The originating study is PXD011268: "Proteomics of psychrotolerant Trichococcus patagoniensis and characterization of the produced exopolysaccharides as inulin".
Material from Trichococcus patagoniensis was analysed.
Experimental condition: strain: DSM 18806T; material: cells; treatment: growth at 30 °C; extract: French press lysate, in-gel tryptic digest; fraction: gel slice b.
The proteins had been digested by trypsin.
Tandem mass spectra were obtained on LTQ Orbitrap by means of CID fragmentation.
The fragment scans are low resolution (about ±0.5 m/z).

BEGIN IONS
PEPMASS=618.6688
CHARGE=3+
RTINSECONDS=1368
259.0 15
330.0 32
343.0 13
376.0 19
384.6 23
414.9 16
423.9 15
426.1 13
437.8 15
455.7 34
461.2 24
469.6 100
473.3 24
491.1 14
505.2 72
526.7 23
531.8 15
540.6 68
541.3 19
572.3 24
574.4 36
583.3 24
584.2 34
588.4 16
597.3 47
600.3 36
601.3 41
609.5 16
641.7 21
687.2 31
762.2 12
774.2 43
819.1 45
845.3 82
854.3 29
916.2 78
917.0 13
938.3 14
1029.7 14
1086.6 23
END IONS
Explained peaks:
* 572.3 = y6
* 687.2 = y7
* 774.2 = y8
* 845.3 = y9
* 916.2 = y10
* 1029.7 = y11
* 1086.6 = y12
* 384.6 = b6^2
* 938.3 = b8
* 469.6 = b8^2
* 505.2 = b9^2
* 540.6 = b10^2
* 584.2 = b11^2
* 641.7 = b12^2
* 762.2 = b15^2
* 819.1 = b16^2
* 259.0 = b2-NH3
* 531.8 = b10-H2O^2
* 854.3 = b17^2 or y17^2
ID: M[Oxidation]KNHLQGIAASDGIAIAK 99%
Calculated mass: 1852.9829 Da | Precursor mass error: +0.9 ppm | Bonds covered: 9 of 17 | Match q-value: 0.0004 | Organism: Trichococcus patagoniensis | Neutral mass: 1852.985 Da | Residues whose order the peaks leave open: M1-Q6, G13-A15, A17-K18